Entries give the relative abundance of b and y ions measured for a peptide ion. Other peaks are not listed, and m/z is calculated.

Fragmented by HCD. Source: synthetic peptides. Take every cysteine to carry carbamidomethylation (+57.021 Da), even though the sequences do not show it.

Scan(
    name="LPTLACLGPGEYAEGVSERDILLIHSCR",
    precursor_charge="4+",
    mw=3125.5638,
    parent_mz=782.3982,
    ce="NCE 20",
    ms2={
    1179.579: (138, "y(21)^2"),
    1171.589: (234, "b(22)^2"),
    1109.566: (260, "b(11)"),
    1058.504: (235, "b(20)^2"),
    1009.510: (223, "y(17)^2"),
    972.816: (259, "y(26)^3"),
    927.978: (204, "y(16)^2"),
    901.439: (724, "y(24)^3"),
    892.460: (350, "y(15)^2"),
    877.760: (400, "y(23)^3"),
    827.938: (211, "y(14)^2"),
    826.449: (197, "b(8)"),
    824.416: (377, "y(22)^3"),
    786.722: (999, "y(21)^3"),
    769.428: (254, "b(7)"),
    716.357: (267, "y(18)^3"),
    672.325: (225, "y(5)"),
    656.344: (196, "b(6)"),
    559.241: (254, "y(4)"),
    506.292: (219, "y(8)^2"),
    496.313: (167, "b(5)"),
    425.276: (92, "b(4)"),
    312.192: (119, "b(3)"),
    280.124: (172, "y(4)^2"),
    211.144: (130, "b(2)"),
    175.119: (115, "y(1)")
}
)

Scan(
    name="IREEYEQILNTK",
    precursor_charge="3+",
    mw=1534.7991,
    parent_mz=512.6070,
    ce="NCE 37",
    ms2={
    1061.526: (5, "b(8)"),
    948.442: (228, "b(7)"),
    845.473: (28, "y(7)"),
    820.384: (403, "b(6)"),
    716.430: (94, "y(6)"),
    691.341: (521, "b(5)"),
    588.372: (300, "y(5)"),
    528.278: (999, "b(4)"),
    475.287: (561, "y(4)"),
    410.695: (20, "b(6)^2"),
    399.235: (117, "b(3)"),
    362.203: (380, "y(3)"),
    346.174: (30, "b(5)^2"),
    294.689: (15, "y(5)^2"),
    270.192: (91, "b(2)"),
    264.642: (31, "b(4)^2"),
    248.160: (321, "y(2)"),
    238.147: (7, "y(4)^2"),
    147.113: (109, "y(1)")
}
)

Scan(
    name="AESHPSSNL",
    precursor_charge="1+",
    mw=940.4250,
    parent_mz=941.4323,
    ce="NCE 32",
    ms2={
    810.338: (100, "b(8)"),
    741.353: (182, "y(7)"),
    654.321: (111, "y(6)"),
    609.263: (84, "b(6)"),
    522.231: (70, "b(5)"),
    517.262: (999, "y(5)"),
    425.178: (719, "b(4)"),
    333.177: (83, "y(3)")
}
)

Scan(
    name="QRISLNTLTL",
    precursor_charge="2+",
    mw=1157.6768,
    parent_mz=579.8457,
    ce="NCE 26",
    ms2={
    1027.589: (91, "b(9)"),
    926.542: (999, "b(8)"),
    813.458: (578, "b(7)"),
    712.410: (186, "b(6)"),
    598.367: (71, "b(5)"),
    561.324: (16, "y(5)"),
    514.298: (592, "b(9)^2"),
    485.283: (17, "b(4)"),
    463.775: (116, "b(8)^2"),
    447.281: (12, "y(4)"),
    407.233: (366, "b(7)^2"),
    356.709: (45, "b(6)^2"),
    346.234: (28, "y(3)"),
    285.167: (25, "b(2)"),
    233.150: (721, "y(2)"),
    132.102: (72, "y(1)")
}
)

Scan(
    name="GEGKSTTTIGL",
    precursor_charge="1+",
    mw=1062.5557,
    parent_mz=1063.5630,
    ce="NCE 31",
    ms2={
    875.447: (999, "b(9)"),
    762.363: (319, "b(8)"),
    661.315: (431, "b(7)"),
    560.267: (364, "b(6)"),
    459.220: (417, "b(5)")
}
)